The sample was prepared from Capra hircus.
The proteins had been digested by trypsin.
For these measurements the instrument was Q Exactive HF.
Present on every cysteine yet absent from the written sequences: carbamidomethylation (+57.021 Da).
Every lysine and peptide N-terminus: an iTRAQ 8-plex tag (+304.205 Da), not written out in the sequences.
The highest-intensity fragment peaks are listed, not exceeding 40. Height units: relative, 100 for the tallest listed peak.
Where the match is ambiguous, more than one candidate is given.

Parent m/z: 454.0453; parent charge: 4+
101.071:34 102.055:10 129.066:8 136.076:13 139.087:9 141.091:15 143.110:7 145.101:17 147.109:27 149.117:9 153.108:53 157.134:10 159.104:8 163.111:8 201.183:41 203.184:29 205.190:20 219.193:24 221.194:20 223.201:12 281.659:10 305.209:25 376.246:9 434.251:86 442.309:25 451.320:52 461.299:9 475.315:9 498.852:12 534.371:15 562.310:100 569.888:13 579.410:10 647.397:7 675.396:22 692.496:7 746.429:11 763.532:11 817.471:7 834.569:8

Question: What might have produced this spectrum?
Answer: EQLAALKK
Confidence: 99%

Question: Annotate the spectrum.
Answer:
immonium Q: 101.071
immonium E: 102.055
tag ion: 305.209
b1: 434.251
y2^2: 442.309
y1: 451.320
y3^2: 498.852
y4^2: 534.371
b2: 562.310
y5^2: 569.888
a3: 647.397
b3: 675.396
b4: 746.429
b5: 817.471

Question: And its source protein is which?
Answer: ATPase inhibitor, mitochondrial (ATP5IF1, A0A452DUN3), residues 65 to 72.

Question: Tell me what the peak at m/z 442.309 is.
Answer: The ion y2^2 gives the peak at m/z 442.309; it corresponds to the last 2 residues (KK), charge 2+.

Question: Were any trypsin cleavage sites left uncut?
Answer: Yes, 1: after K7.

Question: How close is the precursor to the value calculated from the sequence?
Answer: Theoretical m/z 454.0473; mass error -4.4 ppm.